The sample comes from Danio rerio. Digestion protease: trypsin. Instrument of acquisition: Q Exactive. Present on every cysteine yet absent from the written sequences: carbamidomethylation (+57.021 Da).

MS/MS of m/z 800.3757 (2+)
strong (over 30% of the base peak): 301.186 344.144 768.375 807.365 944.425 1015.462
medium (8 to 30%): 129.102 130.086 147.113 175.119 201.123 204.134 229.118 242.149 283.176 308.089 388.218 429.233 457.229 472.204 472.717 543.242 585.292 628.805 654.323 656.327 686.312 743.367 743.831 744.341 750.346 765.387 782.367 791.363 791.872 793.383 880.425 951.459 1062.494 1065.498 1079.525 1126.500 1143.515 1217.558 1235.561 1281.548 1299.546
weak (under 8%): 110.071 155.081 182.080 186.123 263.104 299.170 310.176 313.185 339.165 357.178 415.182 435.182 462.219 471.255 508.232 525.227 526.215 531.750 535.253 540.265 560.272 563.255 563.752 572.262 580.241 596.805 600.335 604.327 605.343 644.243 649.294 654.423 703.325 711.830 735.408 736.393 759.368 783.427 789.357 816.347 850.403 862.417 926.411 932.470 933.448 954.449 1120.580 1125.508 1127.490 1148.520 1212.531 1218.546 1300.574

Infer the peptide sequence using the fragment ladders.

The precursor is at m/z 800.3757, its charge is 2+, and its neutral mass is 1598.737 Da.

y-ion ladder, read starting at the C-terminus, from H2O plus a proton (19.018):
y1 147.113: +128.095 = K
y2 204.134: +57.021 = G
y3 301.186: +97.052 = P
y4 388.218: +87.032 = S
y5 535.253: +147.035 = M(+15.99)
y6 649.294: +114.041 = N
y7 750.346: +101.052 = T
y8 807.365: +57.019 = G
y9 944.425: +137.060 = H
y10 1015.462: +71.037 = A
y11 1143.515: +128.053 = Q
Taking the last y ion from MH+ leaves 456.23 = residues not identified by this step

b ladder (N-terminus first), start = proton (1.007):
b2 229.118: +228.111 = a gap, perhaps D + L/I, or E + V, or M + P
b3 344.144: +115.026 = D
b4 457.229: +113.085 = L/I
b5 585.292: +128.063 = Q
b6 656.327: +71.035 = A
b7 793.383: +137.056 = H
b8 850.403: +57.020 = G
b9 951.459: +101.056 = T
b10 1065.498: +114.039 = N
b11 1212.531: +147.033 = M(+15.99)

So far the sequence reads <gap 228.111>DLQAHGTNM[Oxidation]SPGK, with masses in place of the unread parts. L stands for leucine or isoleucine, which have the same mass.

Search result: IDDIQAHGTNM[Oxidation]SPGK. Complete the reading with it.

ID accounts for the 228.111 gap (calc. 228.111).
The peptide's calculated mass is 1598.736 Da.

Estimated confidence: 99%
Matched peaks: 301.186 y3 | 344.144 b3 | 944.425 y9 | 807.365 y8 | 768.375 parent-CH4SO++ | 1015.462 y10 | 951.459 b9 | 880.425 y9-CH4SO | 743.367 y8-CH4SO | 129.102 y1-H2O | 429.233 a4 | 388.218 y4 | 793.383 b7 | 147.113 y1 | 686.312 y13++ | 229.118 b2 | 201.123 a2 | 204.134 y2 | 765.387 a7 | 472.204 DDIQ internal | 130.086 y1-NH3 | 750.346 y7 | 656.327 b6 | 628.805 y12++ | 1126.500 y11-NH3 | 457.229 b4 | 791.872 parent-H2O++ iso1 | 654.323 y13-CH4SO++ | 585.292 b5 | 242.149 IQ internal | 1235.561 b12-CH4SO | 1281.548 b12-H2O | 1079.525 y11-CH4SO | 791.363 parent-H2O++ | 472.717 y9++ | 1065.498 b10 | 283.176 y3-H2O | 743.831 y14++ | 1143.515 y11 | 711.830 y14-CH4SO++ | 313.185 IQA internal | 563.752 y11-NH3++ | 110.071 imm H | 926.411 y9-H2O | 649.294 y6 | 357.178 DIQ internal | 933.448 b9-H2O | 563.255 y11-H2O++ | 572.262 y11++ | 186.123 y2-H2O | 471.255 y5-CH4SO | 535.253 y5 | 850.403 b8 | 1212.531 b11 | 155.081 PG internal | 596.805 y12-CH4SO++ | 540.265 y11-CH4SO++ | 508.232 y10++ | 789.357 y8-H2O | 1125.508 y11-H2O